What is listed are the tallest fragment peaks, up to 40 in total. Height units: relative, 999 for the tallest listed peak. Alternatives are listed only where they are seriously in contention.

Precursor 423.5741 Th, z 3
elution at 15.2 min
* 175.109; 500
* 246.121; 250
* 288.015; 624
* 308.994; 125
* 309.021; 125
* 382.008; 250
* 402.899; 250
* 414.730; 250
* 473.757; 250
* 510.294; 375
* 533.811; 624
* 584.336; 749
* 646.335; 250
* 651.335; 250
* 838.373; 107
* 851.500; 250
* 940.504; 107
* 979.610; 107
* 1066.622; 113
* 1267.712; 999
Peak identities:
y4	510.294
y7	851.500
y9	1066.622
y9++	533.811
y10++	584.336
b6	646.335
b8-H2O++	414.730
a2	175.109
Match: TTSKEVLSLYK, 99%
Modifications: none | Precursor error: -1.5 ppm | Matched intensity: 47% | Bond coverage: 5 of 10

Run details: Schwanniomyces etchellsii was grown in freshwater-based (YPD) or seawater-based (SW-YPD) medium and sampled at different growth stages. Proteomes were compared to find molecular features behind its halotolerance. The sample: organism: Schwanniomyces etchellsii; strain: CECT 11406; material: yeast cells. The sample was digested using trypsin. Measured on TripleTOF 6600+.